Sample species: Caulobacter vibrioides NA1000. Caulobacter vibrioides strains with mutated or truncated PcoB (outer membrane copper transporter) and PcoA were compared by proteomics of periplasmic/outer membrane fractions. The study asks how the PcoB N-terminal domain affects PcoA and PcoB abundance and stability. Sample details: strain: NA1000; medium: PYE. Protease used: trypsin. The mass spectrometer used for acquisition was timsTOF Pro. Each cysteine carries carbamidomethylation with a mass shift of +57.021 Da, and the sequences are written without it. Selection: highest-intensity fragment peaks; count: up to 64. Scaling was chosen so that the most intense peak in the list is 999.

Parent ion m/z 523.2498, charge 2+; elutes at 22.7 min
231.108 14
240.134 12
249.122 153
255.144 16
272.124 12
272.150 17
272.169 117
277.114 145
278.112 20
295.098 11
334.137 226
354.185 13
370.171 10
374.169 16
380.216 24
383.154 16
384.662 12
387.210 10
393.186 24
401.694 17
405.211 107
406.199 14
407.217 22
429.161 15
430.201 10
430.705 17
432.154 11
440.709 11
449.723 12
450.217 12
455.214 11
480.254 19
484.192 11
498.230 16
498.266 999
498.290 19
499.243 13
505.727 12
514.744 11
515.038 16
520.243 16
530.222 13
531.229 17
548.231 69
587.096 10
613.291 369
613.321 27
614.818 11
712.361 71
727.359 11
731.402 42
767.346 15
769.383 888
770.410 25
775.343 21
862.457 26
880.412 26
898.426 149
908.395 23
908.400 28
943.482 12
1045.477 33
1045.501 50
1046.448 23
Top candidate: FEGVDPEPR
Reliability: 0.99
Error: -2.5 ppm
Bonds covered: 6 of 8
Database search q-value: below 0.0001
Source protein: 3-mercaptopyruvate sulfurtransferase (CCNA_01492, A0A0H3C879)
Position in protein: 181-189
Organism: Caulobacter vibrioides
Neutral mass: 1044.485 Da
Residues the ladder does not order: P6-E7, P8-R9
Labelled peaks: 272.169 -> y2, 498.266 -> y4, 613.291 -> y5, 712.361 -> y6, 769.383 -> y7, 898.426 -> y8, 449.723 -> y8^2, 277.114 -> b2, 334.137 -> b3, 548.231 -> b5, 255.144 -> y2-17, 480.254 -> y4-18, 880.412 -> y8-18, 440.709 -> y8-18^2, 530.222 -> b5-18, 249.122 -> a2, 514.744 -> prec-17^2, 272.124 -> internal GVD